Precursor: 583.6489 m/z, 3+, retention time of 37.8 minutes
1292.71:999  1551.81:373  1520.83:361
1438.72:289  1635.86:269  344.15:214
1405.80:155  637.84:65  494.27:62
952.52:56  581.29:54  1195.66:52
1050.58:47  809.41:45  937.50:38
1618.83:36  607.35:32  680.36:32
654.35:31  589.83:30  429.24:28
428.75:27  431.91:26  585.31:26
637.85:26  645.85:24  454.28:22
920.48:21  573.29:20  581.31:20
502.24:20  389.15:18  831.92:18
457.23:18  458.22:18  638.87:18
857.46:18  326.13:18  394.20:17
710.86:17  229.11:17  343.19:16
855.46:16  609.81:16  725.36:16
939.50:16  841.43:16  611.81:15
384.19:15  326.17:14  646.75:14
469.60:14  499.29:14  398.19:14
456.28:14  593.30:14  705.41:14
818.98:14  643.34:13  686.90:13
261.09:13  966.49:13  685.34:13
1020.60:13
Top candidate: LDDLPSRPFTIGYVR, 99%
Mods: none | Elemental formula: C80H125N21O23 | Calculated mass: 1747.9257 Da | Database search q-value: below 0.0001 | Residues the ladder does not order: S6-R7, F9-T10, G12-R15
Peak annotations:
y4 494.27
y5 +I 607.35
y7 +FT 855.46
y8 +P 952.52
y10 +SR 1195.66
y11 +P 1292.71
y12 +L 1405.80
y13 +D 1520.83
y14 +D 1635.86
b2 +LD 229.11
b3 +D 344.15
b4 +L 457.23
y10-NH3++ 589.83
y11-H2O++ 637.85
y14-NH3 1618.83
y14-H2O++ 809.41
b3-H2O 326.13
int DLP 326.17
int LPSR 454.28
int PSRPF 585.31

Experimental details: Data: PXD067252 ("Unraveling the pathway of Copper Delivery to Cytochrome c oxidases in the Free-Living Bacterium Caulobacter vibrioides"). The specimen is from Caulobacter vibrioides NA1000. The protein sample was treated with trypsin for digestion. Spectra were acquired on timsTOF Pro.